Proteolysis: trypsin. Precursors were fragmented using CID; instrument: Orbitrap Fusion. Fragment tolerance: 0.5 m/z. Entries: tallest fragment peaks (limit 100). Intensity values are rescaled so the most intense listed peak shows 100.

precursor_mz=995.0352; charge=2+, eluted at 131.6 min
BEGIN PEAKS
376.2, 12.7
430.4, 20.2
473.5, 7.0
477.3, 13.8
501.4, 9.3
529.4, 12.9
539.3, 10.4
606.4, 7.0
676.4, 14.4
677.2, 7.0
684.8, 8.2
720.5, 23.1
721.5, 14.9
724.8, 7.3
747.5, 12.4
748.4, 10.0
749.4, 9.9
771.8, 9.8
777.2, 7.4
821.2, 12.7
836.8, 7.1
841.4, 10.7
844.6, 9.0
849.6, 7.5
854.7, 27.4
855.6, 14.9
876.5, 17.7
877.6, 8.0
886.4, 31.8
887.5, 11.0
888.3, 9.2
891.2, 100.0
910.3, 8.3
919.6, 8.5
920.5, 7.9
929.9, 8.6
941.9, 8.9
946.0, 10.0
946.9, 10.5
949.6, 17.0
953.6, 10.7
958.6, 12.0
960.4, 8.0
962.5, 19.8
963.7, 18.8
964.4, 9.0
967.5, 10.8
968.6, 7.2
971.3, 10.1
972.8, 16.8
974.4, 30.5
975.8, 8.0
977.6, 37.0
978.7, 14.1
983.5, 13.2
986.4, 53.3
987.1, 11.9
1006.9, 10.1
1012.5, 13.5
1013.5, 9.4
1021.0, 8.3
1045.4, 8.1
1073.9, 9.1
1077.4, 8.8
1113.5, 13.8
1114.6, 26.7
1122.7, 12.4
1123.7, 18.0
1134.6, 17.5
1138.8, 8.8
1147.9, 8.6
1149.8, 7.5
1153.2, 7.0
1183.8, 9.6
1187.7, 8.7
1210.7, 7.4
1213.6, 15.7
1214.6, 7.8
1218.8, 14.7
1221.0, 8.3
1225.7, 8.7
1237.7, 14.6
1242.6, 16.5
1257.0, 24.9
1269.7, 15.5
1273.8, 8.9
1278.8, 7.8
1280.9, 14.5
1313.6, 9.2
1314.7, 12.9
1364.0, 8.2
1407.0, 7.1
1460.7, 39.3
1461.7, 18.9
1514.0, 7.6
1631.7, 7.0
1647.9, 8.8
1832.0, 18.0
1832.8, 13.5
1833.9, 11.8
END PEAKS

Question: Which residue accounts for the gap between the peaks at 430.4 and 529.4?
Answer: Gap 99.0: valine (V), residue mass 99.1.

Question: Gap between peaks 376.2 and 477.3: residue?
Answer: That is a gap of 101.1, so it matches threonine (T) (residue mass 101.0).

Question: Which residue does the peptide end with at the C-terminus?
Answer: Residue: lysine (K).

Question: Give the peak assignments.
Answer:
376.2  y1 +K(tmt)
477.3  y2 +T
606.4  y3 +E
720.5  y4 +N
849.6  y5 +E
1012.5  y6 +Y
1113.5  y7 +T
1242.6  y8 +E
1313.6  y9 +A
1460.7  y10 +F
430.4  b2 +(tmt)-LS
529.4  b3 +V
676.4  b4 +F
747.5  b5 +A
876.5  b6 +E
977.6  b7 +T
1269.7  b9 +YE
1122.7  b8-H2O
501.4  a3
949.6  a7
986.4  parent-H2O^2+
677.2  b4 isotope
877.6  b6 isotope
978.7  b7 isotope
1013.5  y6 isotope
1461.7  y10 isotope

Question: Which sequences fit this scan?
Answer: (tmt)-LSVFAETYENETK(tmt)
Reliability: 99%

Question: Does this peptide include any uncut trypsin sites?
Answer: There are none.

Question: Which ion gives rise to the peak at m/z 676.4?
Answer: The ion observed at m/z 676.4 is b4. It represents the first 4 residues (LSVF), charge 1+.

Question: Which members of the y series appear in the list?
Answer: y1, y2, y3, y4, y5, y6, y7, y8, y9 and y10.